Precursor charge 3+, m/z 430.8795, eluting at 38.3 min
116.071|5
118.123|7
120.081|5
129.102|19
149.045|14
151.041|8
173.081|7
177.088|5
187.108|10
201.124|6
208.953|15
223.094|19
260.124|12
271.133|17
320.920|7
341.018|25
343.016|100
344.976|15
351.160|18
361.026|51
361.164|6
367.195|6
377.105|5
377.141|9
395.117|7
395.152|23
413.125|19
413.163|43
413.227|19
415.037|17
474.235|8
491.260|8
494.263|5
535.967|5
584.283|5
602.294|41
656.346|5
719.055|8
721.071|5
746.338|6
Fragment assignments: y6 746.338 | y8++ +IK 494.263 | y10++ +TD 602.294
Possible sequences: {"STDIKDSKAYY": "90%"}
Elemental formula: C57H87N13O21 | Calculated mass: 1289.6139 Da | Precursor error: +2.1 ppm | Share of listed intensity explained: 8% | Cleavages seen: 3 of 10 | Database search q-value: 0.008 | Measured neutral mass: 1289.617 Da

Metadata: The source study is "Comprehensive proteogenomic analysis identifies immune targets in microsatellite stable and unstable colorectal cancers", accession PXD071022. The sample comes from Homo sapiens. Conditions of this sample: material: primary tumor tissue (large intestine); clinical group: mucinous adenocarcinoma; extract: HLA class I peptides (W6/32 immunoprecipitation). No digest: the peptides were measured without adding a protease. The data come from Orbitrap Ascend.